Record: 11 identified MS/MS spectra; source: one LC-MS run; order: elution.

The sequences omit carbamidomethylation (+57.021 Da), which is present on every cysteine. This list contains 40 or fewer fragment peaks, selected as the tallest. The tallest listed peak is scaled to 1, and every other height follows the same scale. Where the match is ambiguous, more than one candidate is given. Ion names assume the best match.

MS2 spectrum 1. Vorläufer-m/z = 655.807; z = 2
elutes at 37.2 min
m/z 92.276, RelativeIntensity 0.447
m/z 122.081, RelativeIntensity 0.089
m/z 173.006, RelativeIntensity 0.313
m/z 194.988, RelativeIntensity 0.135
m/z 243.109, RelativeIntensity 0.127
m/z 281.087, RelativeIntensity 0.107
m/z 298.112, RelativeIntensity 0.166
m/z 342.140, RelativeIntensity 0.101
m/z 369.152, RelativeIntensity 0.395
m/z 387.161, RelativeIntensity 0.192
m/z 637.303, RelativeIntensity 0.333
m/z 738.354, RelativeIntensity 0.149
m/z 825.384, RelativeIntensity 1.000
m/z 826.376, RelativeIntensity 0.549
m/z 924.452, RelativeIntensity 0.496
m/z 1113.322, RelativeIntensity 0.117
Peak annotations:
mz,ion
637.30,y5
738.35,y6 +T
825.38,y7 +S
924.45,y8 +V
387.16,b6
298.11,b5-H2O
369.15,b6-H2O
243.11,internal GGGA
Proposed peptide: SGGGGAVSTYNNAR 90%

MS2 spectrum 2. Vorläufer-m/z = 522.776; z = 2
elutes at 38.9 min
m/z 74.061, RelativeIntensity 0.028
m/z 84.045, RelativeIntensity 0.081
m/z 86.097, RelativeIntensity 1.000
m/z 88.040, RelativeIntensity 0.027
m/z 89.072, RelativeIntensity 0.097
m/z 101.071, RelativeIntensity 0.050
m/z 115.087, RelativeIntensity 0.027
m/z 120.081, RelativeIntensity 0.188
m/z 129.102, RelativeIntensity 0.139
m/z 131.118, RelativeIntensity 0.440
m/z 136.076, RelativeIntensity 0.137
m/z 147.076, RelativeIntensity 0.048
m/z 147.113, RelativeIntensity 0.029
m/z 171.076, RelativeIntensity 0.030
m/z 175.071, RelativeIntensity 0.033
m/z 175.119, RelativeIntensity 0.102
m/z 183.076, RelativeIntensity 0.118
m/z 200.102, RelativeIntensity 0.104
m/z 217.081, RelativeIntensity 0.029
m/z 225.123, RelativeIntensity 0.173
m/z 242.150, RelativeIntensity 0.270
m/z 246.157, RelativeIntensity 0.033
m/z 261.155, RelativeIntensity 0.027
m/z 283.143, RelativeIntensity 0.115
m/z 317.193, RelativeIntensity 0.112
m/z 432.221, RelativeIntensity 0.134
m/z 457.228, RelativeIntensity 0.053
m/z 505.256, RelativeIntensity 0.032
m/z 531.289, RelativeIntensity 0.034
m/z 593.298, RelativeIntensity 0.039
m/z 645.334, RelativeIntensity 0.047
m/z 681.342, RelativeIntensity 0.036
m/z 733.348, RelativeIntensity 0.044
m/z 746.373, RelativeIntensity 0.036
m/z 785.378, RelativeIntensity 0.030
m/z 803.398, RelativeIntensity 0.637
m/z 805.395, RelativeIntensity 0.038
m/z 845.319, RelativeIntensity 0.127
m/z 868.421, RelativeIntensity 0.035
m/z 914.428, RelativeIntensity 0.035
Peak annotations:
mz,ion
175.12,y1 +R
246.16,y2 +A
317.19,y3 +A
432.22,y4 +D
531.29,y5 +V
645.33,y6 +N
746.37,y7 +T
803.40,y8 +G
242.15,b2 +LQ
785.38,y8-H2O
914.43,y9-NH3
457.23,y9-H2O 2+
225.12,b2-NH3
74.06,imm(T)
84.05,imm(Q-NH3)
86.10,imm(L/I)
88.04,imm(D)
101.07,imm(Q)
Proposed peptide: LQGTNVDAAR 99%

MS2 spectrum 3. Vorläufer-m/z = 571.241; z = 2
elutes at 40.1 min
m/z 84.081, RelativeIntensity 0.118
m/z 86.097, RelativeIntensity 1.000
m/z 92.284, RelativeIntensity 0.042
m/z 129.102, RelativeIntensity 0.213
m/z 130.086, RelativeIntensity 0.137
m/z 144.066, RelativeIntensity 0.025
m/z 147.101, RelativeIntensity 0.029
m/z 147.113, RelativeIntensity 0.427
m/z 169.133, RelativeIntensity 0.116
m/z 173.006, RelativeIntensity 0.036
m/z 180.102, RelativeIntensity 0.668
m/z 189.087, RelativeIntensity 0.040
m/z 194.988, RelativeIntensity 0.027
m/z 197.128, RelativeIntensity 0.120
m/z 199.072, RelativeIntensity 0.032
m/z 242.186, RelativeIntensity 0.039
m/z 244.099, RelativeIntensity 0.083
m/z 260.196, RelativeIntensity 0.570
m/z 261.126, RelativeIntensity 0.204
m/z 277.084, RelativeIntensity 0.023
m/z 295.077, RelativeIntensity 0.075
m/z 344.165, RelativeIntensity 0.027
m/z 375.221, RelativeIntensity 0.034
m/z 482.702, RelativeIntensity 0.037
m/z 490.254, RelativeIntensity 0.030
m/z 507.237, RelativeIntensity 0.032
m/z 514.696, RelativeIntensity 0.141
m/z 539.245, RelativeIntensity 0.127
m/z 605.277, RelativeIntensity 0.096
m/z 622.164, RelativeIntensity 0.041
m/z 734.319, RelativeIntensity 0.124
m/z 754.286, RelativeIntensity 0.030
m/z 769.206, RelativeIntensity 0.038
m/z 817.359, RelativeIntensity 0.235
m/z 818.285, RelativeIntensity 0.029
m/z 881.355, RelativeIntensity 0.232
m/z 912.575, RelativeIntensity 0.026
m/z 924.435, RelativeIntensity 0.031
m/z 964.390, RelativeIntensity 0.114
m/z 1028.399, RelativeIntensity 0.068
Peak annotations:
mz,ion
147.11,y1 +K
260.20,y2 +I
375.22,y3 +D
490.25,y4 +D
605.28,y5 +D
734.32,y6 +E
881.36,y7 +M[+15.9949]
1028.40,y8 +M[+15.9949]
514.70,y8 2+
261.13,b2 +IM[+15.9949]
129.10,y1-H2O
130.09,y1-NH3
242.19,y2-H2O
817.36,y7-CH4SO
964.39,y8-CH4SO
482.70,y8-CH4SO 2+
197.13,b2-CH4SO
344.17,b3-CH4SO
818.29,b7-CH4SO
539.25,prec-CH4SO 2+
277.08,internal M[+15.9949]E
295.08,internal M[+15.9949]M[+15.9949]
84.08,imm(K-NH3)
86.10,imm(L/I)
Proposed peptide: IM[+15.9949]M[+15.9949]EDDDIK 99%

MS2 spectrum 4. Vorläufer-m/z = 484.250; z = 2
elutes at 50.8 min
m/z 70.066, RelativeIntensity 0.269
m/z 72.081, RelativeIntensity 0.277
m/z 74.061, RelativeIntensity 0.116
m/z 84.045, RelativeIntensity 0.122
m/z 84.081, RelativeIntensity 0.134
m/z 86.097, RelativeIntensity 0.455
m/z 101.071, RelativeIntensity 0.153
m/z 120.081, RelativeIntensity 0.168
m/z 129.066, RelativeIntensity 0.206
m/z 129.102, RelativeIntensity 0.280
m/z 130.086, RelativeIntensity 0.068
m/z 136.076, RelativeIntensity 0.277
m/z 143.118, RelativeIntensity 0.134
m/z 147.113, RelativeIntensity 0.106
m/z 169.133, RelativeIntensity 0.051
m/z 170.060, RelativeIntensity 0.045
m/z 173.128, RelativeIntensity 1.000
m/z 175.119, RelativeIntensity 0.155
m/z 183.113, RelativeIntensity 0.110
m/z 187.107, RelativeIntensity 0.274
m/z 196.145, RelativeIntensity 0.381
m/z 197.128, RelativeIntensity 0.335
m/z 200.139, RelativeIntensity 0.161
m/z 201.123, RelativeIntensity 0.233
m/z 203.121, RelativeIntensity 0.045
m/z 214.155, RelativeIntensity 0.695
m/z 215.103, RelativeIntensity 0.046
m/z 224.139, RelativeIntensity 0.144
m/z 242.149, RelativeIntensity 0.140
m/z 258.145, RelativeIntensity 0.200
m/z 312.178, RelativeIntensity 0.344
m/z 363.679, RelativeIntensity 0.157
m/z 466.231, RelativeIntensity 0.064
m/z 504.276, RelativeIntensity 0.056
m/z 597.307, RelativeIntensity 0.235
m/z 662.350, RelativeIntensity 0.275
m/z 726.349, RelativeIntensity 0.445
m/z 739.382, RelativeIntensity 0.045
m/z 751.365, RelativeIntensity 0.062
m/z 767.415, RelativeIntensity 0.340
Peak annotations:
mz,ion
147.11,y1 +K
466.23,y4 +TM[+15.9949]A
726.35,y6 +PY
363.68,y6 2+
242.15,b2 +QI
129.10,y1-H2O
130.09,y1-NH3
200.14,y2-H2O
201.12,y2-NH3
662.35,y6-CH4SO
224.14,b2-H2O
101.07,a1
214.16,a2
70.07,imm(P)
74.06,imm(T)
84.05,imm(Q-NH3)
84.08,imm(K-NH3)
86.10,imm(L/I)
136.08,imm(Y)
Proposed peptide: QIPYTM[+15.9949]AK 90%

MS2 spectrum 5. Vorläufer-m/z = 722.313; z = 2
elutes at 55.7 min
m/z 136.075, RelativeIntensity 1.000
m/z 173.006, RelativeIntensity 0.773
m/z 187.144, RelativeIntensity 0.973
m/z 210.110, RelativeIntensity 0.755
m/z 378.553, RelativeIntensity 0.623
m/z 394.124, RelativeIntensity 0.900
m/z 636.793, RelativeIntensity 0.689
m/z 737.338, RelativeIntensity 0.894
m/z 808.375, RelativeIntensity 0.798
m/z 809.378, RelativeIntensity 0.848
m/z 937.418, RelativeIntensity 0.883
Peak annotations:
mz,ion
737.34,y7
808.38,y8 +A
937.42,y9 +E
394.12,b3 +YDD
136.08,imm(Y)
Proposed peptide: YDDLEAGTSTSER 90%

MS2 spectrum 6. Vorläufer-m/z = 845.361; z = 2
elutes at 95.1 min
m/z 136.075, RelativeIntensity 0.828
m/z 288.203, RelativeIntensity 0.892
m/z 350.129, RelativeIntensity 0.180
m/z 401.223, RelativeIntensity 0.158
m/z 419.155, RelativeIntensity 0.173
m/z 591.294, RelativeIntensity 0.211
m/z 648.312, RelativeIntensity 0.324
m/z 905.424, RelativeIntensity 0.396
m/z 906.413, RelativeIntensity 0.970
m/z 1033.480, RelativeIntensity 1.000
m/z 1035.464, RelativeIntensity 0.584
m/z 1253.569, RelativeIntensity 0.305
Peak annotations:
mz,ion
288.20,y2 +LR
591.29,y5 +MGD
648.31,y6 +G
905.42,y8 +EQ
1033.48,y10 +GA
1253.57,y12 +GY
350.13,b3 +EGY
419.16,b4-H2O
136.08,imm(Y)
Proposed peptide: EGYSGYGAEQGMGDLR 90%

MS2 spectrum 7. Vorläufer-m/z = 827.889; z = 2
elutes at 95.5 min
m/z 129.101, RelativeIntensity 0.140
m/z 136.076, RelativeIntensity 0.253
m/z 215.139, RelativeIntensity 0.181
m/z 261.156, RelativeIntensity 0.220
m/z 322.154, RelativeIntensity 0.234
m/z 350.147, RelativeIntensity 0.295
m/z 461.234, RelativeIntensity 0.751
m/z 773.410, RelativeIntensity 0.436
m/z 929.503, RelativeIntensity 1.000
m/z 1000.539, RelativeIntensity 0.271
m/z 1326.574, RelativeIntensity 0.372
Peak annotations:
mz,ion
261.16,y2 +NK
461.23,y4 +AE
773.41,y8
929.50,y10 +GV
1000.54,y11 +A
129.10,y1-H2O
136.08,imm(Y)
Proposed peptide: YASM[+15.9949]DAAGVAAAVAENK 90%

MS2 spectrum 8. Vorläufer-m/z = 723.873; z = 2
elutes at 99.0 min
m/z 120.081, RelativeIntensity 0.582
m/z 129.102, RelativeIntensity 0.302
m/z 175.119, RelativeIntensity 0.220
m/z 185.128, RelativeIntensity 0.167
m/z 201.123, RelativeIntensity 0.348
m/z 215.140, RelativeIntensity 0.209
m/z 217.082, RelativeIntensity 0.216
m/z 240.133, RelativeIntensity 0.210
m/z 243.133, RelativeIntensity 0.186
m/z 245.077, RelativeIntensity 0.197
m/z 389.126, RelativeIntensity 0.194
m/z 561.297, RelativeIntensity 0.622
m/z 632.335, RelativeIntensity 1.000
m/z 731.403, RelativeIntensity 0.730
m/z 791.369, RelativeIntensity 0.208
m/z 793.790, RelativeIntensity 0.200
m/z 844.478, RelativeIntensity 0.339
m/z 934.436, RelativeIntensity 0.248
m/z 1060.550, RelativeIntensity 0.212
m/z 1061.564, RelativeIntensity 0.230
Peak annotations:
mz,ion
175.12,y1 +R
561.30,y5
632.34,y6 +A
731.40,y7 +V
201.12,b2 +IS
240.13,b3-H2O
215.14,internal TL
217.08,internal DT
243.13,internal EI
245.08,internal ED
Proposed peptide: ISGEDTLVAGEISR 99%

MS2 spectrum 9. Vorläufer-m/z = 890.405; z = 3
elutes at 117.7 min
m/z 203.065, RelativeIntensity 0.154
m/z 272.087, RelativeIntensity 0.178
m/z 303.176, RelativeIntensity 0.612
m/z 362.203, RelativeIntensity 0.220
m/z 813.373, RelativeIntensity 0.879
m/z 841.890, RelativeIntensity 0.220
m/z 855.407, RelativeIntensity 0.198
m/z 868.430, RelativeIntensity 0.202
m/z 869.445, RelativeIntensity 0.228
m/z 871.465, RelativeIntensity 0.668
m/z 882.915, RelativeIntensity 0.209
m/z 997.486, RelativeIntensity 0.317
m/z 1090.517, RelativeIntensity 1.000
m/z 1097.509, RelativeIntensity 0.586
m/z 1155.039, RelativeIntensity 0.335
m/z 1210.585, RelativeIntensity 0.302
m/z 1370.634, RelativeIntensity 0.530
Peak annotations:
mz,ion
303.18,y2 +QR
871.47,y8
997.49,y18 2+
1090.52,y20 2+ +GE
1155.04,y21 2+ +E
203.07,b2 +SD
272.09,b3-H2O
Proposed peptide: SDSAEGEEEFFANDAAKPAVVSDQR 90%

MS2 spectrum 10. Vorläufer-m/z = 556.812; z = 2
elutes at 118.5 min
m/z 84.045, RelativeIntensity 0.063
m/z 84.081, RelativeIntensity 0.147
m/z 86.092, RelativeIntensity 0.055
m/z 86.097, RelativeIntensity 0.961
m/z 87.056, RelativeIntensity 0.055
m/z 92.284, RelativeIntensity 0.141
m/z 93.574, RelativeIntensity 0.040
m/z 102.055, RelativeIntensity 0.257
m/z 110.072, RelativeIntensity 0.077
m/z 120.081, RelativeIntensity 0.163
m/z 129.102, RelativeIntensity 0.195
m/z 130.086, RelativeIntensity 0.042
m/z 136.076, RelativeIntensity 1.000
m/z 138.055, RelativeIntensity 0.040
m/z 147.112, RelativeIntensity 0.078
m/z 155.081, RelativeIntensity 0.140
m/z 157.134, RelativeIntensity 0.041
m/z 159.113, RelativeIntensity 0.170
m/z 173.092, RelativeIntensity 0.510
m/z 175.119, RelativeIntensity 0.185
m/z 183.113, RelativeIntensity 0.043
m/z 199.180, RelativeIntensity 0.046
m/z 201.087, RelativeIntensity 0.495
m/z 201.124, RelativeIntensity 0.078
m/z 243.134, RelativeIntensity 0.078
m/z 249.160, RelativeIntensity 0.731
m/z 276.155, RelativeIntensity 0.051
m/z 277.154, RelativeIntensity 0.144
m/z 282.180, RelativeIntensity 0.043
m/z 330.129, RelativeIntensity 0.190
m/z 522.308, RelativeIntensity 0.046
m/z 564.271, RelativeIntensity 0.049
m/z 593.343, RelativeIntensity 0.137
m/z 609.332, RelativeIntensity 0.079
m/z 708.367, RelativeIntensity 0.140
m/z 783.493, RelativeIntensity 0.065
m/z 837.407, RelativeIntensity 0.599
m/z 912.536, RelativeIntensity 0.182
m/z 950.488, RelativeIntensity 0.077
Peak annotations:
mz,ion
147.11,y1 +K
276.16,y2 +E
783.49,y7
912.54,y8 +E
201.09,b2 +AE
330.13,b3 +E
129.10,y1-H2O
130.09,y1-NH3
173.09,a2
282.18,internal LPA
84.05,imm(E-H2O)
84.08,imm(K-NH3)
86.10,imm(L/I)
102.06,imm(E)
Proposed peptide: AEELLPALEK 90%

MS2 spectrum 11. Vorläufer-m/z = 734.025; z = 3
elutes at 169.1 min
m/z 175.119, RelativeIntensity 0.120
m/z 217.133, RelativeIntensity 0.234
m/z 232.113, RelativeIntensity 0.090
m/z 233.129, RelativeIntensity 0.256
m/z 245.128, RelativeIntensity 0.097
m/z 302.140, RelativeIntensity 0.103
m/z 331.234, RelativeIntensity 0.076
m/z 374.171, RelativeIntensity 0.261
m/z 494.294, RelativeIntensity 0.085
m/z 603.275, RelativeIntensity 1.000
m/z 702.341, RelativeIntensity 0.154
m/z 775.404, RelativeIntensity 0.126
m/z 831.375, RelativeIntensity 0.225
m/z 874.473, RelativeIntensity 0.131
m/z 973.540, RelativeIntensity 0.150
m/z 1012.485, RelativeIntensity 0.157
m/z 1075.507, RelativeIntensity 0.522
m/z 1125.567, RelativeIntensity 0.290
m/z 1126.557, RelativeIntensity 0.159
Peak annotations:
mz,ion
175.12,y1 +R
603.28,y5
302.14,y5 2+
702.34,y6 +V
831.38,y7 +E
1075.51,y9 +PF
1012.49,b9
1125.57,b10 +L
233.13,a2
217.13,internal PF-CO
245.13,internal PF
374.17,internal PFE
Proposed peptide: M[+15.9949]LDLGTHEVLPFEVPSEDR 90%

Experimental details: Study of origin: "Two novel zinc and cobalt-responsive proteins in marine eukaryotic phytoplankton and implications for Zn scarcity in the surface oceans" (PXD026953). Sample conditions: organism: Thalassiosira pseudonana; strain: CCMP1335; material: whole cells; treatment: zinc added (no cobalt); time: log phase; medium: EDTA-buffered trace metal seawater medium. Protein cleavage by trypsin. These spectra were measured on Q Exactive.